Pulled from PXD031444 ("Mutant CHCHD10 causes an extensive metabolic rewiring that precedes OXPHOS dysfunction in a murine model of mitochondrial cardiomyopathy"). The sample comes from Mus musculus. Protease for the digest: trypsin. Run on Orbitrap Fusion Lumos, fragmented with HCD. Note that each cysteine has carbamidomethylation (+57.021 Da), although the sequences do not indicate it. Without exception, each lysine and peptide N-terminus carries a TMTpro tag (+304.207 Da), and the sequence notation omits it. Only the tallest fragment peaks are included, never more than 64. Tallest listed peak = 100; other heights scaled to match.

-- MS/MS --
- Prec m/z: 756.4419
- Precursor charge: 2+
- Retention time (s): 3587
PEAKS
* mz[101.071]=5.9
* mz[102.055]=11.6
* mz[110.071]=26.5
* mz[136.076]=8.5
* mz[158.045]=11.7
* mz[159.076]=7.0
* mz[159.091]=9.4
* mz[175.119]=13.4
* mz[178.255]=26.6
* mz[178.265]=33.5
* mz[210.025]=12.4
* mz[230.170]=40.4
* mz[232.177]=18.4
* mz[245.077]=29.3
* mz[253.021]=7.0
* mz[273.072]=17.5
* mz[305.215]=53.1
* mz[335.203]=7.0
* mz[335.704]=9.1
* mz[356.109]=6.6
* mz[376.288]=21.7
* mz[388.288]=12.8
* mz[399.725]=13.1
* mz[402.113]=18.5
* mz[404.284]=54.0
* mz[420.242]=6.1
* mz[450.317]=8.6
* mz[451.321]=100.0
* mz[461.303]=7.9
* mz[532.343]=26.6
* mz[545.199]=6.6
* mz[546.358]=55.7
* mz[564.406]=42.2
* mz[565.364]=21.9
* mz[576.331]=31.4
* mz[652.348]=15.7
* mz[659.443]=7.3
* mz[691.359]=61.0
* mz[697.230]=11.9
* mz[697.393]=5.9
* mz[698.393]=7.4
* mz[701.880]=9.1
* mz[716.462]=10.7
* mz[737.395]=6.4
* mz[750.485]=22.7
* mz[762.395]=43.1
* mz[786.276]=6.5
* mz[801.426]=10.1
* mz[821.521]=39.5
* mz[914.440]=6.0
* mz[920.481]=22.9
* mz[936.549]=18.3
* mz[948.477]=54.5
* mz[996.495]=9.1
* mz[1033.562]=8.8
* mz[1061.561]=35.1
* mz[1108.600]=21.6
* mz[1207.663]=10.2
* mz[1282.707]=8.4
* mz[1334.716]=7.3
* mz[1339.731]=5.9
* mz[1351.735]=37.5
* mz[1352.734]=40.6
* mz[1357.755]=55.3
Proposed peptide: VGDDAWIK
Match confidence: very high
Chemical formula: C57[13C]14H112N12[15N]4O19; Calculated monoisotopic mass: 1510.8641 Da; Error: +3.4 ppm; Cleavages seen: 7 of 7; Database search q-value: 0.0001; Protein's organism: Mus musculus; Precursor neutral mass: 1510.869 Da; Order taken from the database: none
Peak identities: 451.321 is y1+; 691.359 is b4+; 948.477 is b6+; 404.284 is b1+; 305.215 is whole tag; 762.395 is b5+; 564.406 is y2+; 821.521 is y4+; 1061.561 is b7+; 576.331 is b3+; 920.481 is a6+; 750.485 is y3+; 376.288 is a1+; 1108.600 is y7+; 936.549 is y5+; 159.091 is immonium W; 1033.562 is y6-H2O+; 461.303 is b2+